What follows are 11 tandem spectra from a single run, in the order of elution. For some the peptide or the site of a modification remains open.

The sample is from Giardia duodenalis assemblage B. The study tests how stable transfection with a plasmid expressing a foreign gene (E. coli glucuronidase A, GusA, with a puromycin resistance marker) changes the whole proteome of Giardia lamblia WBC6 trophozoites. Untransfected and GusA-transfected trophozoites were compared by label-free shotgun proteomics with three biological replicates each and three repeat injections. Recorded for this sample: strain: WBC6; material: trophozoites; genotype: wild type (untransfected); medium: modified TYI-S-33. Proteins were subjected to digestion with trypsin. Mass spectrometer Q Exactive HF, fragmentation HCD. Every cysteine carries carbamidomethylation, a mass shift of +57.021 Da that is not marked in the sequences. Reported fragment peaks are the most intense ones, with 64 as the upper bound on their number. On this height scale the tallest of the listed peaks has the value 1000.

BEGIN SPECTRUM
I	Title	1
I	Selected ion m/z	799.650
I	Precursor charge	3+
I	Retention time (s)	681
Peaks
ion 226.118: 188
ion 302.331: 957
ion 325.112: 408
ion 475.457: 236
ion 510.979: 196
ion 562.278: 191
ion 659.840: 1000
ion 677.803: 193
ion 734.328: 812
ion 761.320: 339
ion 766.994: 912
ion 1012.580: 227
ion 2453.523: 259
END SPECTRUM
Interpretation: no confident match

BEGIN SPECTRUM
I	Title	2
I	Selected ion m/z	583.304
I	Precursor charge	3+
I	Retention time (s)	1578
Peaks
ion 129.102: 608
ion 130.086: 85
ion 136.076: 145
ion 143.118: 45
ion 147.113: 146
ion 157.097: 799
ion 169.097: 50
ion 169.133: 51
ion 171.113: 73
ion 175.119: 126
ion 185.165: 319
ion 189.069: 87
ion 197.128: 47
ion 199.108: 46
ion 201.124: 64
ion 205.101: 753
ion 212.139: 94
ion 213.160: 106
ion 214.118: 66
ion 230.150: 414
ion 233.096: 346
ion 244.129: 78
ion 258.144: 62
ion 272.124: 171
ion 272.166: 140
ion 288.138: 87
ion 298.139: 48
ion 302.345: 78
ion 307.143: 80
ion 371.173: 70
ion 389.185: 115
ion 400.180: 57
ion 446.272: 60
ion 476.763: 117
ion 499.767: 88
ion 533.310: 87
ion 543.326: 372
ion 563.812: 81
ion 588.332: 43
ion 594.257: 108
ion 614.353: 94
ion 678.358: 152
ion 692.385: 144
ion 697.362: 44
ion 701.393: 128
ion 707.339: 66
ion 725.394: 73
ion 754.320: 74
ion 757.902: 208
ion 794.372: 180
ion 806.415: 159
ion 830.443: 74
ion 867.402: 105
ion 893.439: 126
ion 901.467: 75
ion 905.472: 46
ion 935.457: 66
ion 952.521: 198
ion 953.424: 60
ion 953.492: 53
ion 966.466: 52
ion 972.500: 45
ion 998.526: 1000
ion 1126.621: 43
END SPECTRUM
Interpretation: no peptide assigned
A peptide near this m/z would explain some peaks: TMMGVTKPAESAPGTIR (3+, m/z 582.97): y(1) 175.119, b(2) 233.096, y(4) 446.272, y(5) 543.326, y(7) 701.393, y(8) 830.443, y(10) 998.526, y(11) 1126.621

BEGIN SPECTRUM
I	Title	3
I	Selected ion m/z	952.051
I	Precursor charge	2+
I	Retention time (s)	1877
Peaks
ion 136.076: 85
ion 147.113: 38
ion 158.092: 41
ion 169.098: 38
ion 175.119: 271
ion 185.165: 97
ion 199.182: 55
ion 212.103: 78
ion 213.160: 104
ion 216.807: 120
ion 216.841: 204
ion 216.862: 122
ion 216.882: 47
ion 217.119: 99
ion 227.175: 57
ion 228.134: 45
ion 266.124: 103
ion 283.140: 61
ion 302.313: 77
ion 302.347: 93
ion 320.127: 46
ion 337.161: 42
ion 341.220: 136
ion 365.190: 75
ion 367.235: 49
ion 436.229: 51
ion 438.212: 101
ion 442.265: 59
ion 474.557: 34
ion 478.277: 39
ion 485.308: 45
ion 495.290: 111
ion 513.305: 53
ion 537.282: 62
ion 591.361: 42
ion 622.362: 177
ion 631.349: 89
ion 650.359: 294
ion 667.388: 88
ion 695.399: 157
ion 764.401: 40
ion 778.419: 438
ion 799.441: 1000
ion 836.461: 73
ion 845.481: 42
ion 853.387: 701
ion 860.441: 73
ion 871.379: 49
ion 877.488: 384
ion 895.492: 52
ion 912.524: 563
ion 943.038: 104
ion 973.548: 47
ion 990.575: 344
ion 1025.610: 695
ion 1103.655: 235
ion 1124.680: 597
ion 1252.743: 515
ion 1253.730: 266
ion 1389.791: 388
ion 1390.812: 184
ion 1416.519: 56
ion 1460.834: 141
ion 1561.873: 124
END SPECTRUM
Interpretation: unknown

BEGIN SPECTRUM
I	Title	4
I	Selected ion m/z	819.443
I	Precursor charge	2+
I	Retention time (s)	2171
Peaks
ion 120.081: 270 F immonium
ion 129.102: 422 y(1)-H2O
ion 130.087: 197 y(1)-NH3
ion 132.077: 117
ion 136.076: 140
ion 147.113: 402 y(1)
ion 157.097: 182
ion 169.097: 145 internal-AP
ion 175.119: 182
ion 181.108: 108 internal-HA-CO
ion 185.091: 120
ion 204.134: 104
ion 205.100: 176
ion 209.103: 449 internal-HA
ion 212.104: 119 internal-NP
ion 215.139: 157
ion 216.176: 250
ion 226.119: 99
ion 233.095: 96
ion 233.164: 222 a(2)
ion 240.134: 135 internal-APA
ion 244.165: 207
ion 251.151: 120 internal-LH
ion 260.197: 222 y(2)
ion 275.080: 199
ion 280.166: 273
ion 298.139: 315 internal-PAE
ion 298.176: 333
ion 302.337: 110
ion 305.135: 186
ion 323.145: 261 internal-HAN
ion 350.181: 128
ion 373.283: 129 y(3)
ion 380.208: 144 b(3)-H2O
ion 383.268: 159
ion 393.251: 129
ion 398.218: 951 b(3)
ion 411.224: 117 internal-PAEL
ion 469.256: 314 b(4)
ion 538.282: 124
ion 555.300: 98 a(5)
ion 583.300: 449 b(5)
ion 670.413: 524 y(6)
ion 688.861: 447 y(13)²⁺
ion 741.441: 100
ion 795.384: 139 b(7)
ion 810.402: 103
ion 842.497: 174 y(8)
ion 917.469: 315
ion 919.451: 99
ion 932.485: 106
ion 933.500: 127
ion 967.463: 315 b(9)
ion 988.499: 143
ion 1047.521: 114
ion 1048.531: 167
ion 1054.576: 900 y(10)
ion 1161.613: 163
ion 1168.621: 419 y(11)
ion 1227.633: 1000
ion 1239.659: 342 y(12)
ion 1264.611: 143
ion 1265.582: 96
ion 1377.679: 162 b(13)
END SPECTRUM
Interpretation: FLHANPDTAPAELLK isolated at M+1
Assignment confidence: highly likely, 90%
Molecular formula: C75H117N19O22 | Calculated mass: 1635.8621 Da

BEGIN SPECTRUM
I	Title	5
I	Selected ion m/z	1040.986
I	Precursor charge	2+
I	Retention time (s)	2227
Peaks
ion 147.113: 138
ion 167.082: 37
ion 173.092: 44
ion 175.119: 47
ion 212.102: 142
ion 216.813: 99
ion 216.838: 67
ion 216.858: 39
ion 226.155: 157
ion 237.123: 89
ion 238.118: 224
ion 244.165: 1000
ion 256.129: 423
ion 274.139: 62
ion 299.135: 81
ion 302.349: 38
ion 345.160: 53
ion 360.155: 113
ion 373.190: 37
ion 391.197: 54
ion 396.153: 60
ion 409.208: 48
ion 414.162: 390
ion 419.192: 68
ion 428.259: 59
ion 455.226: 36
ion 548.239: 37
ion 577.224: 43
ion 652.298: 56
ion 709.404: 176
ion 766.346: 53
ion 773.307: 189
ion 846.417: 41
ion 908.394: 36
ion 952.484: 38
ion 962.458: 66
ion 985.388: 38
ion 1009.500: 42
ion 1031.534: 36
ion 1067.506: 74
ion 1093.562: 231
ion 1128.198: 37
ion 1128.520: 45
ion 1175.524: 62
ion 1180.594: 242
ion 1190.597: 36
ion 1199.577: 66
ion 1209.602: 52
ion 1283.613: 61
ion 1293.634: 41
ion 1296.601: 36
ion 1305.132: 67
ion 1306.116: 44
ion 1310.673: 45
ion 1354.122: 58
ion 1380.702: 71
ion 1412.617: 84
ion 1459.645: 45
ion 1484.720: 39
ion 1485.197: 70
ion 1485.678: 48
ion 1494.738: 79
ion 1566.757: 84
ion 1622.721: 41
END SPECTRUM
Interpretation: no confident match

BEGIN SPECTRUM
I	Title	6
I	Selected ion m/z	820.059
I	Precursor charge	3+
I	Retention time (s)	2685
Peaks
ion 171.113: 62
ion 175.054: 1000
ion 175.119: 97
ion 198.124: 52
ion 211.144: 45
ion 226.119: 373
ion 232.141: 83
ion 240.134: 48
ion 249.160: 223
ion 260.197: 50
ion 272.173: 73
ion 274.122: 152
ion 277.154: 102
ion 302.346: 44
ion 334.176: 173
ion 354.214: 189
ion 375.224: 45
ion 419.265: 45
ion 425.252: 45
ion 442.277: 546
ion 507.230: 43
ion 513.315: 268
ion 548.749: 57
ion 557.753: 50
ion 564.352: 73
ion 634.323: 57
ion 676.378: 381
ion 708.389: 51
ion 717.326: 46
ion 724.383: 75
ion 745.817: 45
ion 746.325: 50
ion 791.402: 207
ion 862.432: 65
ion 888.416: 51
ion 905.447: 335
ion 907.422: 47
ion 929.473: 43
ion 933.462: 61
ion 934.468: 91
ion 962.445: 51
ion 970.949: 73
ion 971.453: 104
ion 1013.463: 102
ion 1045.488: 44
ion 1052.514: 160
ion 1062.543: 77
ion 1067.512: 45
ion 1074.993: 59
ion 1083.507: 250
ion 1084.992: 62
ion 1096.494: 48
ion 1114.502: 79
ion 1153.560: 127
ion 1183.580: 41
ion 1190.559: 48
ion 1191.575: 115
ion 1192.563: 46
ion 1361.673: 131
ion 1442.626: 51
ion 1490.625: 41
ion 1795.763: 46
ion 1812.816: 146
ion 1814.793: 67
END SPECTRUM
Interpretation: no peptide assigned

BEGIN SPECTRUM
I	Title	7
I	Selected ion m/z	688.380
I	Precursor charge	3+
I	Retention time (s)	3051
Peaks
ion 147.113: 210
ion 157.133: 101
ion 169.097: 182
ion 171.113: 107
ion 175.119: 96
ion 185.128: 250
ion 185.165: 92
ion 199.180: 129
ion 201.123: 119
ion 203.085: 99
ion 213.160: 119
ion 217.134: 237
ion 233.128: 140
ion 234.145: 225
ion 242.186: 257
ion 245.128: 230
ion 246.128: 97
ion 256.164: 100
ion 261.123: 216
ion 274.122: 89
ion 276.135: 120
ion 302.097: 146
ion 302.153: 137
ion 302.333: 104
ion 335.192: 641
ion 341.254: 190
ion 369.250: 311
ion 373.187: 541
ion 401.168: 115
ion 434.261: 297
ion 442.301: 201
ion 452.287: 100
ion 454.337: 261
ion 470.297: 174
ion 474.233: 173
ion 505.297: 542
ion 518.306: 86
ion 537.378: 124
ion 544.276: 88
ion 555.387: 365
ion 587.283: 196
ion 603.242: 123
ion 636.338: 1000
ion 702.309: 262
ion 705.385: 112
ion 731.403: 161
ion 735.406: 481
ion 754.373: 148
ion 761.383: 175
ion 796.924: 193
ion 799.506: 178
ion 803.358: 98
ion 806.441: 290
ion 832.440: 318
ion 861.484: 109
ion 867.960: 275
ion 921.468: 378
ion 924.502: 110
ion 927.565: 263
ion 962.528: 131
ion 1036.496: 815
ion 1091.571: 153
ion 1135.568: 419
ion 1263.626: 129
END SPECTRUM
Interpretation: none found
A peptide near this m/z would explain some peaks: LKVLTPFQVDDAVMAVTSK (3+, m/z 688.05): y(1) 147.113, y(2) 234.145, b(2) 242.186, y(3) 335.192, b(3) 341.254, y(4) 434.261, b(4) 454.337, y(5) 505.297, b(5) 555.387, y(6) 636.338, y(7) 735.406, b(7) 799.506, y(8) 806.441, y(9) 921.468, b(8) 927.565, y(10) 1036.496, y(11) 1135.568, y(12) 1263.626

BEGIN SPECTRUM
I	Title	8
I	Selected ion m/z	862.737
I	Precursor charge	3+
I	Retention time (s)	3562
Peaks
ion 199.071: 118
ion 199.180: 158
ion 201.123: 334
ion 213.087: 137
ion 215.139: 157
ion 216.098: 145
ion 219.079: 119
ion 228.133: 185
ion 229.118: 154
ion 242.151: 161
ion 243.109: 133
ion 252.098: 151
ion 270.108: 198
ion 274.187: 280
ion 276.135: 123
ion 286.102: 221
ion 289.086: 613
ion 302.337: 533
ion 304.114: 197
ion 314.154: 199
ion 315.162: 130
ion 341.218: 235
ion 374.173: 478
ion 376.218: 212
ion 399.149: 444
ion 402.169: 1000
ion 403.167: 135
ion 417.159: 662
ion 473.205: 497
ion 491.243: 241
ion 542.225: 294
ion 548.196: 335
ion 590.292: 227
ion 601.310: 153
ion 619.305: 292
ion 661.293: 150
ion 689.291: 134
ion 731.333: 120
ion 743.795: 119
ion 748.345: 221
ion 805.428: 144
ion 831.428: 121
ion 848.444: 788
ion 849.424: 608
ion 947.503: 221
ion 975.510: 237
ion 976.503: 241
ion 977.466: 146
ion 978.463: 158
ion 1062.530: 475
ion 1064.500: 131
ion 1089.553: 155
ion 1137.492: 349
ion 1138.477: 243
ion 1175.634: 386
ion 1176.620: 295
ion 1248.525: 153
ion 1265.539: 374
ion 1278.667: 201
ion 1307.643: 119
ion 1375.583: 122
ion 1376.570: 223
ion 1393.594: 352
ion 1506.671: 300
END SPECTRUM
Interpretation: unknown

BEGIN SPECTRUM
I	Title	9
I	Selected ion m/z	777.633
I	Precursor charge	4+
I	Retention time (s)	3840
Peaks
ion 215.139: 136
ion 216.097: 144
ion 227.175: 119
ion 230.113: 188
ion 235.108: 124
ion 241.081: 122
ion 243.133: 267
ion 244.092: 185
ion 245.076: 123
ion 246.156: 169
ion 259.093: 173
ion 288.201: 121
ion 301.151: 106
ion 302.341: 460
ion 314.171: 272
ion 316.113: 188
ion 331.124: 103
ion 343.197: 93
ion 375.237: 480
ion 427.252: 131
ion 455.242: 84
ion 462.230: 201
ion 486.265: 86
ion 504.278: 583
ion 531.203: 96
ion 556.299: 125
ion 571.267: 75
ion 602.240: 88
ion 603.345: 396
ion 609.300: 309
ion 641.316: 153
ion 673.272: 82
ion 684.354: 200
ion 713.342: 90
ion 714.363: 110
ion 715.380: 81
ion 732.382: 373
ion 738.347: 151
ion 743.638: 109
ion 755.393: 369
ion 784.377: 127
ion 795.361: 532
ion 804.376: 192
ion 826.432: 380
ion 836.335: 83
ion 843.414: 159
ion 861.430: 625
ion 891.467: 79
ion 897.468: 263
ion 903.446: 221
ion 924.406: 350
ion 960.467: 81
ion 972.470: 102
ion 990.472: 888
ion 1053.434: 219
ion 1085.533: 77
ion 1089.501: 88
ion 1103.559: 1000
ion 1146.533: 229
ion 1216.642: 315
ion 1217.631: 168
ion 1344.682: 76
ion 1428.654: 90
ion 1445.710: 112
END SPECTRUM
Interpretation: no peptide assigned

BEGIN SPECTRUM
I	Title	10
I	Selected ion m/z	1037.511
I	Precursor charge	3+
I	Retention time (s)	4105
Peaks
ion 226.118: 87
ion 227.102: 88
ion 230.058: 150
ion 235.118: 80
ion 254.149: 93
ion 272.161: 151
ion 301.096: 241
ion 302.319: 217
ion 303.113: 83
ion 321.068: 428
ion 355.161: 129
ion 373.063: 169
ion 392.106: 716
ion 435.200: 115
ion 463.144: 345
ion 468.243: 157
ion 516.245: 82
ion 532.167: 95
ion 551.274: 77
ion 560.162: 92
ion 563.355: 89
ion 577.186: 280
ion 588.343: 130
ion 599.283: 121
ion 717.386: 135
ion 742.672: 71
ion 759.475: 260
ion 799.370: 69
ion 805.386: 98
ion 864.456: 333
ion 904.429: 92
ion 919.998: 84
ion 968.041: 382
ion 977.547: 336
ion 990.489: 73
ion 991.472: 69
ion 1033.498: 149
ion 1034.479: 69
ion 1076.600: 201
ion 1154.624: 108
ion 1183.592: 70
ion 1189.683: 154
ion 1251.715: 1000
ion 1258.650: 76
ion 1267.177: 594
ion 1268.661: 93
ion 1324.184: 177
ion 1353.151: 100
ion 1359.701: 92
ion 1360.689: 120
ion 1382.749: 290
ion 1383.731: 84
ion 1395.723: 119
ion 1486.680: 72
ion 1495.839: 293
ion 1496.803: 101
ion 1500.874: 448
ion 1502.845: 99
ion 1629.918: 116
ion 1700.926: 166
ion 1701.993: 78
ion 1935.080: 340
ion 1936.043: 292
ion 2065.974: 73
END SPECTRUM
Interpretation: no peptide assigned

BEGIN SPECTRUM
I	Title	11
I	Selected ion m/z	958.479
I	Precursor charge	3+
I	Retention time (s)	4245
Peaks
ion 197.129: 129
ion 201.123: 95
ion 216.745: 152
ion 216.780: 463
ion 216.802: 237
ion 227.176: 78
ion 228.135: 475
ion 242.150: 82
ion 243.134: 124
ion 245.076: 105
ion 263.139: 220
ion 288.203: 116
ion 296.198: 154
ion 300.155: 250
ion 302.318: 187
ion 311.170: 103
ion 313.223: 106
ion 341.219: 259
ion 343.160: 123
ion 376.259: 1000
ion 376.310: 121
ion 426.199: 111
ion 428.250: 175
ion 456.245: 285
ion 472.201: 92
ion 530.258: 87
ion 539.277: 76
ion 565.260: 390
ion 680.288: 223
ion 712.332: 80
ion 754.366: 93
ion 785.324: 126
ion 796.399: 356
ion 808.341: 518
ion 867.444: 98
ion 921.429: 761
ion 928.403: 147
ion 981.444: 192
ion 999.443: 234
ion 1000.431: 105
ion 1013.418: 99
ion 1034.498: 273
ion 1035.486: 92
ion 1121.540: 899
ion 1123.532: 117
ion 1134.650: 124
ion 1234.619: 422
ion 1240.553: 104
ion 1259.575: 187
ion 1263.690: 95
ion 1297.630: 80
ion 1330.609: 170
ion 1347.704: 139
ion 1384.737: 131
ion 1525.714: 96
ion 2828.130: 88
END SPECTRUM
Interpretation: unassigned